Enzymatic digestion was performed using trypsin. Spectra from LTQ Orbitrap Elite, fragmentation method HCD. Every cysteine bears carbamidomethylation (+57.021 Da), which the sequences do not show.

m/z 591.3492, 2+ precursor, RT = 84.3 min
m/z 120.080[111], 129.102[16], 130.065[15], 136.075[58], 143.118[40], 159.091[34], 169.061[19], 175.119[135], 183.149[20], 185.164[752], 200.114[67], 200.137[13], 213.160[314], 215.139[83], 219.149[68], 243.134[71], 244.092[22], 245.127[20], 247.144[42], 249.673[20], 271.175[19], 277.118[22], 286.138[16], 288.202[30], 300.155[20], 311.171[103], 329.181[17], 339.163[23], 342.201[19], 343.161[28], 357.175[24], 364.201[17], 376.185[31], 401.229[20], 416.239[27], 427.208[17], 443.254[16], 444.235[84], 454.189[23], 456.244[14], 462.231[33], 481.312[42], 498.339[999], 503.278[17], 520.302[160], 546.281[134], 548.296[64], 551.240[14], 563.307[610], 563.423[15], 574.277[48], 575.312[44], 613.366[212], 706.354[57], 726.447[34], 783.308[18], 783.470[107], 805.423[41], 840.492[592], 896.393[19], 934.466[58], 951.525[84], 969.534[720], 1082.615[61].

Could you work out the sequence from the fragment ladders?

The precursor ion (m/z 591.3492, charge 2+) has a neutral mass of 1180.684 Da.

The y ions, taken from the C-terminus, build up from water plus a proton (19.018):
y1 175.119: +156.101 = R
y2 288.202: +113.083 = L/I
y4 498.339: +210.137 = possibly L/I + P
y5 613.366: +115.027 = D
y6 726.447: +113.081 = L/I
y7 783.470: +57.023 = G
y8 840.492: +57.022 = G
y9 969.534: +129.042 = E
y10 1082.615: +113.081 = L/I
From the last y ion to the whole peptide (MH+): 99.08 = V

b ladder from the N-terminus, baseline proton = 1.007:
b2 213.160: +212.153 = possibly L/I + V
b3 342.201: +129.041 = E
b? 456.244: +114.043 = possibly N, or G + G

Combined: VLEGGLD(210.137 Da)LR. These steps give only the mass of each gap. L stands for leucine or isoleucine, which have the same mass.

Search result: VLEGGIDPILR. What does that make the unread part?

PI weighs 210.137, for the gap of 210.137.
Its calculated mass is 1180.682 Da, and the precursor gives 1180.684.

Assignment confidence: high
Fragment matches: y1 = 175.119, y2 = 288.202, y4 = 498.339, y5 = 613.366, y6 = 726.447, y7 = 783.470, y8 = 840.492, y9 = 969.534, y10 = 1082.615, b2 = 213.160, b3 = 342.201, b5 = 456.244, y2-NH3 = 271.175, y4-NH3 = 481.312, y9-H2O = 951.525, a2 = 185.164, int. LE-CO = 215.139, int. LE = 243.134, int. EGG = 244.092, int. GID = 286.138, int. LEG = 300.155, int. GGID = 343.161, int. LEGG = 357.175